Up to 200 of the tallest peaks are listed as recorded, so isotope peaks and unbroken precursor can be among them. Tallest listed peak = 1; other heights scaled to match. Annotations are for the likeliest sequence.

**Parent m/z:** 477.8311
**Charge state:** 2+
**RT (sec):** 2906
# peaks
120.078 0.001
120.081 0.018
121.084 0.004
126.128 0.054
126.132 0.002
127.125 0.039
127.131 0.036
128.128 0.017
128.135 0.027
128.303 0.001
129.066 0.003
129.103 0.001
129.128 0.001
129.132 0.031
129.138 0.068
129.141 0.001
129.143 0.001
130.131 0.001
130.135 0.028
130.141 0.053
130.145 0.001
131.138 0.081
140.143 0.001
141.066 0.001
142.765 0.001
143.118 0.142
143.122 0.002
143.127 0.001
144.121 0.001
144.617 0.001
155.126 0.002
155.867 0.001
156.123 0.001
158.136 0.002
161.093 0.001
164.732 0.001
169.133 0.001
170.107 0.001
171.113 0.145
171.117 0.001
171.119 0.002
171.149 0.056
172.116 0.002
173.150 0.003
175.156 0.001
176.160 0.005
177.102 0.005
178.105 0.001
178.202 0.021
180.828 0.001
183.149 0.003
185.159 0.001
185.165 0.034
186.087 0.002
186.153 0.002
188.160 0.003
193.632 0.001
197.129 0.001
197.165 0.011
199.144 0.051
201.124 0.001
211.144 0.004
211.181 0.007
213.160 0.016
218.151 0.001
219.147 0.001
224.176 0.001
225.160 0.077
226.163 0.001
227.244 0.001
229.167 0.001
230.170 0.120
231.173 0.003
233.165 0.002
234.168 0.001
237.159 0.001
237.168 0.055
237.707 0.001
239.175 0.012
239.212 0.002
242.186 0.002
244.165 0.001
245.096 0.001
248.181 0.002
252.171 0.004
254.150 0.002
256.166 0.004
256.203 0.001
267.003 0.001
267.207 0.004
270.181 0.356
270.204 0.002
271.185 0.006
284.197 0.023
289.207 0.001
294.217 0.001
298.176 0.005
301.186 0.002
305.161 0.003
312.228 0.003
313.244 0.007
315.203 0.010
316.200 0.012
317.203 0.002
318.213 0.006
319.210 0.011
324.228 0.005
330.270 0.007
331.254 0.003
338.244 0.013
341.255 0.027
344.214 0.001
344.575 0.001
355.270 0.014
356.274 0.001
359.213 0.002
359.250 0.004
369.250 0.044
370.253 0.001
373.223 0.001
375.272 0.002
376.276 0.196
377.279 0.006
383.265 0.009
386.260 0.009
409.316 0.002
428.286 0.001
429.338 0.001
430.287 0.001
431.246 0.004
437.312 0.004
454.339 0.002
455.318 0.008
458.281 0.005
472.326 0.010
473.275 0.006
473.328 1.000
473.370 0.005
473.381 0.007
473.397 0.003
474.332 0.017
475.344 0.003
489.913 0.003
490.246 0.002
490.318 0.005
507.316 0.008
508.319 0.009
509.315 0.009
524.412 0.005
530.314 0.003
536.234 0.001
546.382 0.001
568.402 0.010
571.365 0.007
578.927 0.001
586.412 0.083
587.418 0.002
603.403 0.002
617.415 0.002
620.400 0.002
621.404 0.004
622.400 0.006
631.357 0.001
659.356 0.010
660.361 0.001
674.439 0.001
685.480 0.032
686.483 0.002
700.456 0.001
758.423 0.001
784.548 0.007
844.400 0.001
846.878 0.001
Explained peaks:
376.276 y1 +K[+229.1629]
473.328 y2 +P
586.412 y3 +I
685.480 y4 +V
784.548 y5 +V
171.113 b2 +GI
270.181 b3 +V
369.250 b4 +V
359.250 y1-NH3
455.318 y2-H2O
568.402 y3-H2O
252.171 b3-H2O
143.118 a2
242.186 a3
341.255 a4
171.149 internal VV-CO
183.149 internal IP-CO
185.165 internal IV-CO
199.144 internal VV
211.144 internal IP
213.160 internal IV
312.228 internal IVV
230.170 tag ion
126.128 reporter
126.132 reporter
127.125 reporter
127.131 reporter
128.128 reporter
128.135 reporter
129.128 reporter
129.132 reporter
129.138 reporter
129.141 reporter
129.143 reporter
130.131 reporter
130.135 reporter
130.141 reporter
130.145 reporter
131.138 reporter
144.121 a2 isotope
231.173 tag ion isotope
271.185 b3 isotope
370.253 b4 isotope
377.279 y1 isotope
587.418 y3 isotope
686.483 y4 isotope
Proposed sequence: GIVVIPK[+229.1629]
Confidence: near certain
Molecular formula: C43[13C]4H84N9[15N]O10
Calculated monoisotopic mass: 953.6476 Da
Precursor error: +0.0 ppm
Explained intensity: 82%
Observed mass: 953.648 Da
Order taken from the database: G1-I2

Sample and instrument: The biological source of the sample is Mus musculus. Conditions of this sample: run type: fraction series; material: liver; genotype: Hlcs floxed; time: 24 h fasted; tmt mix: eGFP-injected control and iCre-injected Hlcs liver knockout; fraction: 4. The enzyme used for digestion was trypsin. Spectra from Orbitrap Fusion Lumos, fragmentation method HCD.